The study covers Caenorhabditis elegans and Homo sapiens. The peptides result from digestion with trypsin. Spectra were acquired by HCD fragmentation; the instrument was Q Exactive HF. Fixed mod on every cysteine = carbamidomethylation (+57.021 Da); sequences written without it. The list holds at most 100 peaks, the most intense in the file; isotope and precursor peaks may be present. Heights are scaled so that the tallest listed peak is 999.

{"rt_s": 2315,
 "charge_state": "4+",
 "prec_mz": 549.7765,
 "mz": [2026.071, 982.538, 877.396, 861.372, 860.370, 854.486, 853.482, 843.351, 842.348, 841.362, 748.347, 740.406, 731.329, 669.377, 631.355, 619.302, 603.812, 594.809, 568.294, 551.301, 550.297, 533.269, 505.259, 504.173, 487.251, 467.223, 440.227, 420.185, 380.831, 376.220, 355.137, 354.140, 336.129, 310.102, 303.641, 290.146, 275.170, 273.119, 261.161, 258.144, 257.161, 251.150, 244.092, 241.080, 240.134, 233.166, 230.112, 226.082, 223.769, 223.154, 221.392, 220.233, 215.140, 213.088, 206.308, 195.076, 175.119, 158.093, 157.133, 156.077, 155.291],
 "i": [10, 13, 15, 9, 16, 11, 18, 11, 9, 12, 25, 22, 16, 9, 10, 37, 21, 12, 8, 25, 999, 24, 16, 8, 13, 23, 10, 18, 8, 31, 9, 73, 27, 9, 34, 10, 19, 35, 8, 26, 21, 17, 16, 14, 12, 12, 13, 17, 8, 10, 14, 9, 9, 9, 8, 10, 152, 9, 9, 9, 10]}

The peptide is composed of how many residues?
19 residues.

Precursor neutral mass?
Result 2195.077 Da; calc: (m/z − 1.00728) × 4.

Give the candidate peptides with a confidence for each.
SEHLSVRPQTALEENETQK (confidence 99%)

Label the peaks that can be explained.
257.161 y2-H2O | 258.144 y2-NH3 | 275.170 y2 | 336.129 b3-H2O | 354.140 b3 | 376.220 y3 | 467.223 b4 | 487.251 y4-H2O | 505.259 y4 | 568.294 b10^2 | 594.809 b11-H2O^2 | 603.812 b11^2 | 619.302 y5 | 748.347 y6